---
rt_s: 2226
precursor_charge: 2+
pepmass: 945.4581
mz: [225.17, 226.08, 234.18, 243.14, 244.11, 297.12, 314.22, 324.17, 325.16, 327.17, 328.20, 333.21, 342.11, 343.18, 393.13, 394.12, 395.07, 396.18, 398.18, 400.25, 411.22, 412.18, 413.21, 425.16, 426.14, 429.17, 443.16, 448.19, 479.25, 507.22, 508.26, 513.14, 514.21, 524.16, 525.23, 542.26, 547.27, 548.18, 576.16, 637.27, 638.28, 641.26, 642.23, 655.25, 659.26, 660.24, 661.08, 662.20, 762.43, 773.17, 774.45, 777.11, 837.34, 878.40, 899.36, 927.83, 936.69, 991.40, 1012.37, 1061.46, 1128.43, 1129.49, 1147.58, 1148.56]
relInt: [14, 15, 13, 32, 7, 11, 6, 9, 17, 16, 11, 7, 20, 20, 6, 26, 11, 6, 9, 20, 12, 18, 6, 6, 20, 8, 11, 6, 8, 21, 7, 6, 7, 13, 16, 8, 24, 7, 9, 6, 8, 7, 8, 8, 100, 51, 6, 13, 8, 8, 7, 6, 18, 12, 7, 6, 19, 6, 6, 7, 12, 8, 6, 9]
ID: AKQDGFDHLTDDFGPVK
Probability: 99%
Competing matches: none
Molecular formula: C84H124N22O28 | Cleavages seen: 8 of 16 | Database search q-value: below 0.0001 | Organism: Bacillus subtilis | Observed mass: 1888.902 Da | Order taken from the database: A1-D4, G5-D7, T10-D11, P15-K17
Ion assignments: 325.16 -> y3-H2O | 343.18 -> y3 | 400.25 -> y4 | 425.16 -> b4-H2O | 426.14 -> b4-NH3 | 443.16 -> b4 | 547.27 -> y5 | 548.18 -> y5 iso1 | 662.20 -> y6 | 762.43 -> b7 | 878.40 -> y8 | 899.36 -> b8 | 936.69 -> parent-H2O(2+) | 991.40 -> y9 | 1012.37 -> b9 | 1128.43 -> y10 | 1129.49 -> y10 iso1

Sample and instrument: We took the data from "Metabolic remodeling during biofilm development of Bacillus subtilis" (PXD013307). Sample organism: Bacillus subtilis subsp. subtilis NCIB 3610 = ATCC 6051 = DSM 10. Experimental condition: strain: NCIB 3610; material: pellicle biofilm cells; time: 32 h. Proteolysis: trypsin. Fragmentation: HCD. The fragment scans are low resolution (about ±0.5 m/z).